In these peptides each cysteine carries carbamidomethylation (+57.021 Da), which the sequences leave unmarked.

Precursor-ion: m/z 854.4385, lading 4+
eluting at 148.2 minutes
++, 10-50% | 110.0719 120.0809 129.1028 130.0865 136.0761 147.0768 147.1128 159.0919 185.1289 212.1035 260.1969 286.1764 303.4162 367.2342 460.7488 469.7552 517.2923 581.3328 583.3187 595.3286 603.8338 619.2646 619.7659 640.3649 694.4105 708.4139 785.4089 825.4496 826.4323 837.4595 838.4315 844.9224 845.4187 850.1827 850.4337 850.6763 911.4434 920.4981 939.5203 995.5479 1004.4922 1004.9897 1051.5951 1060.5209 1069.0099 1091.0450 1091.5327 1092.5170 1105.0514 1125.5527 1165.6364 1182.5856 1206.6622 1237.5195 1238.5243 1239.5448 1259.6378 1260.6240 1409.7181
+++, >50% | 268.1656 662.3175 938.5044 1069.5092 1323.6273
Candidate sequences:
1. VRQPNLETINLEWDHPEHPNGIMIGYTLK (near certain)
Modifications: none
Precursor error: +1.7 ppm
Explained intensity: 59%
Backbone bonds with an ion: 17 of 28
Protein match: Neurofascin (NFASC, O94856)
Position in protein: 940-968
Species: Homo sapiens
Neutral mass: 3413.725 Da
Fragment matches: 110.07 is Imm-H; 120.08 is b2-NH3^2; 129.10 is y1-H2O; 130.09 is y1-NH3; 136.08 is Imm-Y; 147.11 is y1; 159.09 is Imm-W; 212.10 is internal PN; 260.20 is y2; 460.75 is b8-H2O^2; 469.76 is b8^2; 517.29 is b9-H2O^2; 581.33 is y5; 583.32 is b10^2; 595.33 is b5; 603.83 is y11^2; 694.41 is y6; 708.41 is b6; 785.41 is y14^2; 825.45 is y7; 837.46 is b7; 844.92 is y15-H2O^2; 845.42 is y15-NH3^2; 850.18 is precursor-NH3^4; 850.43 is precursor-NH3^4 13C; 911.44 is y16^2; 920.50 is b8-H2O; 938.50 is b8; 995.55 is y9; 1004.49 is y17^2; 1004.99 is y17^2 13C; 1051.60 is b9; 1069.01 is y18^2; 1069.51 is y18^2 13C; 1105.05 is b18^2; 1125.55 is y19^2; 1165.64 is b10; 1182.59 is y20^2; 1206.66 is y11

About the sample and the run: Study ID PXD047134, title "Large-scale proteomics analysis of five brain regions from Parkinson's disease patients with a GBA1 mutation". Source organism: Homo sapiens. The peptides result from digestion with trypsin. Spectra were acquired by HCD fragmentation; the instrument was Q Exactive HF.